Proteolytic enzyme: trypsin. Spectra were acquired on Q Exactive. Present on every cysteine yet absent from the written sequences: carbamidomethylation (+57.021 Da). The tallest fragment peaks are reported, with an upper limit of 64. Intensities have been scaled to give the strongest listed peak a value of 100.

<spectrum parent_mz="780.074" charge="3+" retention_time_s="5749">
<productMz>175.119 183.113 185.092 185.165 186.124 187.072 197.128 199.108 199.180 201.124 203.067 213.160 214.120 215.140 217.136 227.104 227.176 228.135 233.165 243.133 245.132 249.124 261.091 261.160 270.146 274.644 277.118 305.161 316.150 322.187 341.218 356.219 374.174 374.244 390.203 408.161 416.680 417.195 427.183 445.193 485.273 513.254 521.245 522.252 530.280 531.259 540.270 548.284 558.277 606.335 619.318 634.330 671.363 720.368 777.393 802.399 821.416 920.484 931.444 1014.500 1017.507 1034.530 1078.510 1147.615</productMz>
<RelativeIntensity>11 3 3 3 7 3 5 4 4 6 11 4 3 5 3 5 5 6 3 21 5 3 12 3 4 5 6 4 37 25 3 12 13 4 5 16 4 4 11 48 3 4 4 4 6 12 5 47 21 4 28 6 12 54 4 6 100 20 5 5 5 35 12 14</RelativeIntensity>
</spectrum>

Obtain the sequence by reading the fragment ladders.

The uncharged mass of the precursor at m/z 780.074 (3+) is 2337.200 Da.

Beginning at water plus a proton (19.018), read the y ions from the C-terminus:
y1 175.119: +156.101 = R
y2 322.187: +147.068 = F
y4 548.284: +226.097 = possibly E + P
y5 619.318: +71.034 = A
y6 720.368: +101.050 = T
y7 821.416: +101.048 = T
y8 920.484: +99.068 = V
y9 1034.530: +114.046 = N
y10 1147.615: +113.085 = L/I
From the final y ion to the full peptide (MH+): 1190.59 = an unread stretch

Starting from a proton (1.007), the b series reads from the N-terminus:
b2 203.067: +202.060 = possibly A + M, or D + S
b3 316.150: +113.083 = L/I
b4 445.193: +129.043 = E
b5 558.277: +113.084 = L/I
b6 671.363: +113.086 = L/I
b7 802.399: +131.036 = M
b8 931.444: +129.045 = E
b9 1078.510: +147.066 = F

From b 1078.510, y 1147.615 and the neutral mass: 113.09 = L/I

Putting the steps together: [gap 202.060]LELLMEFLLNVTTA[gap 226.097]FR. This is not a full sequence. Each L may be isoleucine.

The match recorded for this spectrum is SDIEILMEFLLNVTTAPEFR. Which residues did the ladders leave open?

SD weighs 202.059, for the gap of 202.060.
PE weighs 226.095, for the gap of 226.097.
Calculated mass 2337.193 Da; observed 2337.200 Da.

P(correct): 0.99
Peak identities:
- 175.119: y1
- 183.113: internal-VT-H2O
- 186.124: internal-NV-CO
- 199.108: internal-PE-CO
- 199.180: internal-IL-CO
- 201.124: internal-VT
- 203.067: b2
- 214.120: internal-NV
- 215.140: internal-IE-CO
- 217.136: internal-LM-CO
- 227.104: internal-PE
- 227.176: internal-IL
- 228.135: internal-LN
- 233.165: internal-FL-CO
- 243.133: internal-IE
- 245.132: internal-LM
- 249.124: internal-EF-CO
- 261.091: internal-ME
- 261.160: internal-FL
- 270.146: internal-TAP
- 274.644: y4^2+
- 277.118: internal-EF
- 305.161: y2-NH3
- 316.150: b3
- 322.187: y2
- 341.218: internal-LLN
- 356.219: internal-IEI
- 374.174: internal-LME
- 374.244: internal-FLL
- 390.203: internal-EFL
- 408.161: internal-MEF
- 417.195: a4
- 427.183: b4-H2O
- 445.193: b4
- 521.245: internal-LMEF
- 530.280: a5
- 531.259: y4-NH3
- 540.270: b5-H2O
- 548.284: y4
- 558.277: b5
- 619.318: y5
- 671.363: b6
- 720.368: y6
- 802.399: b7
- 821.416: y7
- 920.484: y8
- 931.444: b8
- 1017.507: y9-NH3
- 1034.530: y9
- 1078.510: b9
- 1147.615: y10